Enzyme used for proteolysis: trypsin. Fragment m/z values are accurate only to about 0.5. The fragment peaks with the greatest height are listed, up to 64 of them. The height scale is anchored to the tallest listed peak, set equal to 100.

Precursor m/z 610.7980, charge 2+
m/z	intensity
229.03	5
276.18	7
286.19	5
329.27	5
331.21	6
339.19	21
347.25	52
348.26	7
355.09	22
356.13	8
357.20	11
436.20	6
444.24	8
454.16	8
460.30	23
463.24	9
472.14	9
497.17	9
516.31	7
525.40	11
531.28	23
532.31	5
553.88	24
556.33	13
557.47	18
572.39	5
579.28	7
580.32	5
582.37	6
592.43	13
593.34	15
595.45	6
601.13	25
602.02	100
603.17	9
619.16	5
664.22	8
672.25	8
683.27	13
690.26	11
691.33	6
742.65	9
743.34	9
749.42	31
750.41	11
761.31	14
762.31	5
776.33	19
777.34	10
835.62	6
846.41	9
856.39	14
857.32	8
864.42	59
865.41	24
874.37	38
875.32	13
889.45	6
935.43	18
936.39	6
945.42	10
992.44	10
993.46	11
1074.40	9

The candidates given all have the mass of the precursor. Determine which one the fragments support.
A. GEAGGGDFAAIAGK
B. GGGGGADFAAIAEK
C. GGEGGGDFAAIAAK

B, sequence GGGGGADFAAIAEK. How many b and y ions match? 6 for A, 23 for B and 5 for C.

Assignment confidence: almost certain, 99%
Annotation: 229.03 = b4; 276.18 = y2; 286.19 = b5; 339.19 = b6-H2O; 347.25 = y3; 357.20 = b6; 444.24 = a7; 454.16 = b7-H2O; 460.30 = y4; 472.14 = b7; 525.40 = y11++; 531.28 = y5; 532.31 = y5 iso1; 553.88 = y12++; 582.37 = y13++; 601.13 = b8-H2O; 602.02 = precursor-H2O++; 619.16 = b8; 672.25 = b9-H2O; 690.26 = b9; 691.33 = b9 iso1; 743.34 = b10-H2O; 749.42 = y7; 750.41 = y7 iso1; 761.31 = b10; 762.31 = b10 iso1; 846.41 = y8-H2O or a11; 856.39 = b11-H2O; 857.32 = b11-H2O iso1; 864.42 = y8; 865.41 = y8 iso1; 874.37 = b11; 875.32 = b11 iso1; 935.43 = y9; 936.39 = y9 iso1; 945.42 = b12; 992.44 = y10; 1074.40 = b13